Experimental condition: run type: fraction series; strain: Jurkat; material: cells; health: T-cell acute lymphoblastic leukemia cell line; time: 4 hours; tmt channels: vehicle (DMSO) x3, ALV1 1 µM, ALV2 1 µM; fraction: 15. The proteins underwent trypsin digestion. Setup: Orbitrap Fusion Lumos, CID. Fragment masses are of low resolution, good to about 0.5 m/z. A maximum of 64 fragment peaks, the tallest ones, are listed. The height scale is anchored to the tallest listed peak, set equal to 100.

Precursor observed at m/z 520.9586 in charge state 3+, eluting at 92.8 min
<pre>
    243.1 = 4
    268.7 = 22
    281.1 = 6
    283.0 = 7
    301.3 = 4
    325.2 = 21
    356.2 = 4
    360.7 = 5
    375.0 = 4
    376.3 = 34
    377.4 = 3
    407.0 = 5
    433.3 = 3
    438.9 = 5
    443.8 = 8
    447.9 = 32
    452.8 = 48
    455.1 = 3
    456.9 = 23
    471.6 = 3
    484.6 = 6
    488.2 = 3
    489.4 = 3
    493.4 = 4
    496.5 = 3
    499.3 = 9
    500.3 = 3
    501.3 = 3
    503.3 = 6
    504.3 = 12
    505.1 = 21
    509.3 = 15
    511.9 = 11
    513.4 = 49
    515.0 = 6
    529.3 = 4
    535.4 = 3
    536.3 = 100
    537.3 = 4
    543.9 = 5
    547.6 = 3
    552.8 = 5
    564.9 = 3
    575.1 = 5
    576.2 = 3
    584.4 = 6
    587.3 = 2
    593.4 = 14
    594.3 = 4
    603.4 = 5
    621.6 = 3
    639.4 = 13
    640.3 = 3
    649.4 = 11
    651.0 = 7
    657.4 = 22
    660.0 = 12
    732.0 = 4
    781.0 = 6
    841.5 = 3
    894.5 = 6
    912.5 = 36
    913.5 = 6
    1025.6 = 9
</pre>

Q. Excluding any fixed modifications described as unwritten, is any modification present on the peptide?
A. Modified: yes (carbamidomethylation on C11 and a TMT 6/10/11-plex tag on K12).

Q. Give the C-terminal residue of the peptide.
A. K (lysine).

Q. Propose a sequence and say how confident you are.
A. NQLTSLPSAIC[Carbamidomethyl]K[TMT6plex]
Confidence: almost certain

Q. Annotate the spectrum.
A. 376.3 y1 | 536.3 y2 | 268.7 y2++ | 649.4 y3 | 325.2 y3++ | 452.8 y6++ | 509.3 y7++ | 552.8 y8++ | 603.4 y9++ | 660.0 y10++ | 243.1 b2 | 356.2 b3 | 657.4 b6 | 841.5 b8 | 912.5 b9 | 456.9 b9++ | 1025.6 b10 | 513.4 b10++ | 593.4 b11++ | 639.4 b6-H2O | 894.5 b9-H2O | 447.9 b9-H2O++ | 504.3 b10-H2O++ | 377.4 y1 13C | 537.3 y2 13C | 640.3 b6-H2O 13C | 913.5 b9 13C

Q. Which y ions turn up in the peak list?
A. y1, y2, y3, y6, y7, y8, y9 and y10.

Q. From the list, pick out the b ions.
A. b2, b3, b6, b8, b9, b10 and b11.

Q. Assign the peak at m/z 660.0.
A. Identity of m/z 660.0: y10++ - the last 10 residues (LTSLPSAICK), charge 2+.